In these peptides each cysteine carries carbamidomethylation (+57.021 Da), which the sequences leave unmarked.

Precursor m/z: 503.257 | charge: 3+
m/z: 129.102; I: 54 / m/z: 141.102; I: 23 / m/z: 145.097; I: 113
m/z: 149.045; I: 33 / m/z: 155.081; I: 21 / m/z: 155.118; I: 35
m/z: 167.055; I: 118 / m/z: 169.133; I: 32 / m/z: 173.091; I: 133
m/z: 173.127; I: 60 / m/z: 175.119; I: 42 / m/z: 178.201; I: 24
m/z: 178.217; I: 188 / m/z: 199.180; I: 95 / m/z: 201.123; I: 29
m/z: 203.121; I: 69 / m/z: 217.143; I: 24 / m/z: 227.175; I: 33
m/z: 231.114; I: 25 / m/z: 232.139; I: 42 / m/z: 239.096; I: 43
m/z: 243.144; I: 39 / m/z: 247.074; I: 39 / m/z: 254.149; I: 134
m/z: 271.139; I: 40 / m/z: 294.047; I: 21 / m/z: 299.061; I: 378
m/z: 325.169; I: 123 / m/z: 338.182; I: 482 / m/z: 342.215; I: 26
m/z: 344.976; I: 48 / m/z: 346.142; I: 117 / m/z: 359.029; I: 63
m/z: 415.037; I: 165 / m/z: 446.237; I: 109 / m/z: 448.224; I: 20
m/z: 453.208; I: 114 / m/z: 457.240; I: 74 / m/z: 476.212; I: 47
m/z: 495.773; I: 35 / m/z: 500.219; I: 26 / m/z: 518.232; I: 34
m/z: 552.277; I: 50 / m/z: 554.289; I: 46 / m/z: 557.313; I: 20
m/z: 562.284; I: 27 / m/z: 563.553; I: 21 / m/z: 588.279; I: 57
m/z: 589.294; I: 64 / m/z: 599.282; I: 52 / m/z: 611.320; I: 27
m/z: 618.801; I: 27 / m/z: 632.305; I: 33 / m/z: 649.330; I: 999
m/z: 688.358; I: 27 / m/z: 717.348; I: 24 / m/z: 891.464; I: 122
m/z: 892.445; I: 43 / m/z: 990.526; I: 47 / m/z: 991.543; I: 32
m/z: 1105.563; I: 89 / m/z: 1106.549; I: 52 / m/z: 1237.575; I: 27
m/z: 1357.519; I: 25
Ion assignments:
175.12 → y1
338.18 → y2
453.21 → y3
552.28 → y4
649.33 → y5
325.17 → y5++
891.46 → y6
446.24 → y6++
990.53 → y7
495.77 → y7++
1105.56 → y8
618.80 → y9++
173.09 → b2
518.23 → b5
632.31 → y5-NH3
155.08 → b2-H2O
254.15 → b3-H2O
500.22 → b5-H2O
599.28 → b6-H2O
145.10 → a2
173.13 → int TV-CO
201.12 → int TV
203.12 → int VM-CO
231.11 → int VM
247.07 → int MD
342.22 → int VK[GG]
346.14 → int VMD
457.24 → int DVK[GG]
554.29 → int DVK[GG]P
588.28 → int MDVK[GG]
Suggested sequence: ATVMDVK[GG]PVDYR
Confidence in the match: firm
Also possible: none
Modifications: a diglycine remnant of ubiquitin on K7
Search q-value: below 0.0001
Species: Homo sapiens
Order not fixed by the main ion series: A1-T2

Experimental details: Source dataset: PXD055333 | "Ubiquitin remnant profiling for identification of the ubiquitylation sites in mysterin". Derived from Homo sapiens. Experimental condition: strain: HEK293T; material: cells; extract: K-ε-GG ubiquitin remnant peptide enrichment. Digestion was done with trypsin. Fragmentation by HCD; spectra measured on Orbitrap Fusion Lumos.